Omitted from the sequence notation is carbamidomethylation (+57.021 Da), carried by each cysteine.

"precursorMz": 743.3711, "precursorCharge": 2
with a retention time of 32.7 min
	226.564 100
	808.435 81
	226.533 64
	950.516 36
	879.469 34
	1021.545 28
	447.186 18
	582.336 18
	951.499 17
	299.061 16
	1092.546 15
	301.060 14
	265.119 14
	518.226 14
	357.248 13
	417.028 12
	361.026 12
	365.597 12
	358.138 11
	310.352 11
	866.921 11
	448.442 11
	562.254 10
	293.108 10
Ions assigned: 582.336 = y6, 808.435 = y8, 879.469 = y9, 950.516 = y10, 1021.545 = y11, 293.108 = b2, 447.186 = b4-H2O, 518.226 = b5-H2O, 265.119 = a2
Possible peptides:
1. EYTAAAAPEAPAAPR (90%)
Modifications: none
Elemental formula: C65H100N18O22
Calculated mass: 1484.7260 Da
Matched intensity: 43%
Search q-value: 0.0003
Residues whose order the peaks leave open: E1-Y2, T3-A4, P8-E9, A10-R15

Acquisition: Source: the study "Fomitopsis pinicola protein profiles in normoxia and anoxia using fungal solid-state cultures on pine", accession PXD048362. The origin of the sample is Fomitopsis pinicola. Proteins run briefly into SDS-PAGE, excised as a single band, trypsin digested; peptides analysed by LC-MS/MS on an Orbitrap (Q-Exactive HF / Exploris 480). The proteins underwent trypsin digestion. Instrument used: Orbitrap Exploris 480.